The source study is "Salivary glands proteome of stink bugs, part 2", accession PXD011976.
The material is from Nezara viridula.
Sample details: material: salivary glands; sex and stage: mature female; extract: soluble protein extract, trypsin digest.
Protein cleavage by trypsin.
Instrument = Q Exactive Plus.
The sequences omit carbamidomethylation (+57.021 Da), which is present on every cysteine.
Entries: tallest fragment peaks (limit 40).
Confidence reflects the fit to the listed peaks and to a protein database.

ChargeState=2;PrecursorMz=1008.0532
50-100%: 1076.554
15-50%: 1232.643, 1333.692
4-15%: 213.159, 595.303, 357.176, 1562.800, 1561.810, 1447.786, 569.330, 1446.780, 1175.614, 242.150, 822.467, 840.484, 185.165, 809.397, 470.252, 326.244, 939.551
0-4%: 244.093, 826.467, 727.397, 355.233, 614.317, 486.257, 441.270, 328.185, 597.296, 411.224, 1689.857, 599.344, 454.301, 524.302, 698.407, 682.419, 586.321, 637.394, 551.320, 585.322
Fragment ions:
mz,ion
595.30,y5
809.40,y7
1076.55,y10
1175.61,y11
1232.64,y12
1333.69,y13
1446.78,y14
1561.81,y15
1689.86,y16
213.16,b2
326.24,b3
454.30,b4
569.33,b5
682.42,b6
840.48,b8
939.55,b9
551.32,b5-H2O
822.47,b8-H2O
185.17,a2
242.15,internal LQ
244.09,internal QD
355.23,internal LLQ
357.18,internal LQD
1447.79,y14 13C
1562.80,y15 13C
Proposed peptide: VLLQDLTGVPAVVDFAAMR
Match confidence: very high
Competing matches: none in contention
Theoretical neutral mass: 2014.0921 Da
Precursor mass error: -0.1 ppm
Protein: Cytoplasmic aconitate hydratase (NEZAVI_LOCUS1734, A0A9P0H2T1)
Precursor neutral mass: 2014.092 Da
Stretches of unproven order: V1-L2, P10-V12, V13-D14, F15-R19